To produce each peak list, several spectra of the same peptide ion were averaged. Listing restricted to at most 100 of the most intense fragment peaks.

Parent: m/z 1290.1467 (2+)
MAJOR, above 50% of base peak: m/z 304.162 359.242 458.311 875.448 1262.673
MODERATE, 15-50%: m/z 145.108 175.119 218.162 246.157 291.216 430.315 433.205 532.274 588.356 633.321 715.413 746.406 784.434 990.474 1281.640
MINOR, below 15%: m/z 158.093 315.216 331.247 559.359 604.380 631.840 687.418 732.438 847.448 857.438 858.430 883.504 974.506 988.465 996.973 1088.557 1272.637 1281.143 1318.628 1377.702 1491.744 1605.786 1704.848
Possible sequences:
#1 (itraq4)-TLVEQC(cam)VNNDK(itraq4)DELTVEER (99%)
Backbone bonds with an ion: 18 of 18 | Protein's organism: Plasmodium falciparum | Order not fixed by the main ion series: none
Matched peaks: intact tag at 145.108 | y1-NH3 at 158.093 | y1 at 175.119 | a1 at 218.162 | b1 at 246.157 | y2 at 304.162 | a2 at 331.247 | b2 at 359.242 | a3 at 430.315 | y3 at 433.205 | b3 at 458.311 | y4 at 532.274 | y9^2 at 631.840 | y5 at 633.321 | a5 at 687.418 | b5 at 715.413 | y6 at 746.406 | a6 at 847.448 | b6-H2O at 857.438 | b6-H2O isotope at 858.430 | b6 at 875.448 | b7 at 974.506 | y15-NH3^2 at 988.465 | y8 at 990.474 | y15^2 at 996.973 | b8 at 1088.557 | y9 at 1262.673 | parent-H2O^2 at 1281.143 | parent-NH3^2 at 1281.640 | y10 at 1377.702 | y11 at 1491.744 | y12 at 1605.786 | b12 at 1704.848

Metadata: The sample was taken from Plasmodium falciparum. Note that fragmentation was by HCD.